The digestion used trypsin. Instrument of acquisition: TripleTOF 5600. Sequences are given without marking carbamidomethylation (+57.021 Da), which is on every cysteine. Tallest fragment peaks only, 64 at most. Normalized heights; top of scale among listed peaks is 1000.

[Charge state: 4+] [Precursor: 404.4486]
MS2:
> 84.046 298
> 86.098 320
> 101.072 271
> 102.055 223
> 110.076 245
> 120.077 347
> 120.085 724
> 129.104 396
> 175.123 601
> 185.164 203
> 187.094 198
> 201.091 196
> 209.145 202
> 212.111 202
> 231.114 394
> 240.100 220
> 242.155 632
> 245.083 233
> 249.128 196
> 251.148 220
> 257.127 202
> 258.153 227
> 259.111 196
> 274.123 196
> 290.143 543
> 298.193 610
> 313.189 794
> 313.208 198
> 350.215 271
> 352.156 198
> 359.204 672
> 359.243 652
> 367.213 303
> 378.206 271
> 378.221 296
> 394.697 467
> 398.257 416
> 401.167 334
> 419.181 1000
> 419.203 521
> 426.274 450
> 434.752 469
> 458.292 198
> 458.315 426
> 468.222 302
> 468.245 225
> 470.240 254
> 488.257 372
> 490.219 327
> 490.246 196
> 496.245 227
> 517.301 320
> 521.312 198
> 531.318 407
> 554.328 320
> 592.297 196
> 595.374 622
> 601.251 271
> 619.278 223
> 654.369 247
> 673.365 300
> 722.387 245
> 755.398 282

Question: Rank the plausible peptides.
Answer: IQALQQQADEAEDR
Reliability: very high, 99%

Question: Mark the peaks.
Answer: 290.143 is y2, 419.181 is y3, 490.219 is y4, 619.278 is y5, 313.189 is b3, 426.274 is b4, 554.328 is b5, 201.091 is y3-H2O^2, 601.251 is y5-H2O, 86.098 is immonium L/I, 101.072 is immonium Q, 102.055 is immonium E